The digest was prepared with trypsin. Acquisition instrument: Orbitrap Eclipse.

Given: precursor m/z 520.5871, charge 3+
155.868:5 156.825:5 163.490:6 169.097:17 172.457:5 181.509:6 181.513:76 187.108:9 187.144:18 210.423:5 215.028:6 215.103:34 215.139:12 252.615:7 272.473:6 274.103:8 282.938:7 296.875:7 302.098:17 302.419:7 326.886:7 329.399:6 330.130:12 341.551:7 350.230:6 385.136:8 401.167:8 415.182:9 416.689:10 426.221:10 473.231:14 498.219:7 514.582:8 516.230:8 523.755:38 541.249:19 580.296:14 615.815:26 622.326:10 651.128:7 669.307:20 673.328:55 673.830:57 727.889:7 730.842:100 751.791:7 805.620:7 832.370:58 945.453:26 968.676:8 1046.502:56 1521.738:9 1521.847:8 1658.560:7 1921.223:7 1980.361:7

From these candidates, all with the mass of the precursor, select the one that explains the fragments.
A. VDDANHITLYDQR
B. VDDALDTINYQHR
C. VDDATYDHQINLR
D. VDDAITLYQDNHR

D, sequence VDDAITLYQDNHR. How many b and y ions match? 7 for A, 9 for B, 7 for C and 16 for D.

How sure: secure
Peak assignments:
| m/z | ion |
|---|---|
| 730.842 | y_12++ |
| 832.370 | y_6 |
| 673.830 | y_11++ 13C |
| 1046.502 | y_8 |
| 673.328 | y_11++ |
| 523.755 | y_8++ |
| 215.103 | b_2 |
| 945.453 | y_7 |
| 615.815 | y_10++ |
| 669.307 | y_5 |
| 541.249 | y_4 |
| 187.144 | internal IT-CO |
| 302.098 | internal DDA |
| 580.296 | y_9++ |
| 473.231 | y_7++ |
| 330.130 | b_3 |
| 215.139 | internal IT |
| 416.689 | y_6++ |
| 426.221 | y_3 |
| 187.108 | a_2 |
| 415.182 | internal DDAI |
| 401.167 | b_4 |
| 514.582 | prec-H2O+++ |